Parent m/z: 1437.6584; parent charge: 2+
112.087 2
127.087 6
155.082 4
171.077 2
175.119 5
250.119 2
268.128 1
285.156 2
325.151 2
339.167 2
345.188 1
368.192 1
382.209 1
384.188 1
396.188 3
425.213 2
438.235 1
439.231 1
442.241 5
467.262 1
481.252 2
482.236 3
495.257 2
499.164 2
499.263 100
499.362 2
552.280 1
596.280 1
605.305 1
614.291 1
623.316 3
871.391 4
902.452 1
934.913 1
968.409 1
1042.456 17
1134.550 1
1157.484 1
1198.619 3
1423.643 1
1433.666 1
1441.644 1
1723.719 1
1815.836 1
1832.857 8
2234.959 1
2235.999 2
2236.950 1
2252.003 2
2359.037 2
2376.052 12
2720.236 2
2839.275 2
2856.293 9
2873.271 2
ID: GPP[Oxidation]GAVGAP[Oxidation]GVNGAP[Oxidation]GEAGRDGNP[Oxidation]GSDGPP[Oxidation]GR (prob. 70%); else anything else (prob. 30%)
Precursor neutral mass: 2873.302 Da
Peak annotations: {"499.263": "y5", "1042.456": "y11", "2376.052": "b27", "1832.857": "b21", "127.087": "a2", "442.241": "y4", "175.119": "y1", "871.391": "y9", "155.082": "b2", "482.236": "y5-NH3", "623.316": "b8", "396.188": "b5", "171.077": "P[Oxidation]G internal", "495.257": "b6", "285.156": "GAVG internal", "2720.236": "y30", "250.119": "b3-H2O", "112.087": "imm. R-NH3", "2252.003": "y24", "339.167": "PP[Oxidation]GA internal", "2359.037": "b27-NH3", "325.151": "b4", "425.213": "y4-NH3", "268.128": "b3", "345.188": "y3", "1723.719": "y18-NH3", "605.305": "b8-H2O", "1441.644": "y15", "438.235": "PP[Oxidation]GAV internal", "596.280": "y6-H2O", "1134.550": "b14", "552.280": "b7", "614.291": "y6", "467.262": "a6", "968.409": "y10-NH3", "1433.666": "b17", "2234.959": "y24-NH3", "384.188": "P[Oxidation]GVN internal", "934.913": "y20^2+", "1815.836": "b21-NH3", "1157.484": "y12", "368.192": "a5", "1423.643": "y15-H2O"}

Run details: Source species: Equus caballus. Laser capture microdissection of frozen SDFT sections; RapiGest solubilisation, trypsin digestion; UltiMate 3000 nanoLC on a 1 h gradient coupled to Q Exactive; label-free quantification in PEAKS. Recorded for this sample: material: superficial digital flexor tendon fascicles; time: 1-2 years. The proteins were cleaved with trypsin. MS/MS acquired on Q Exactive.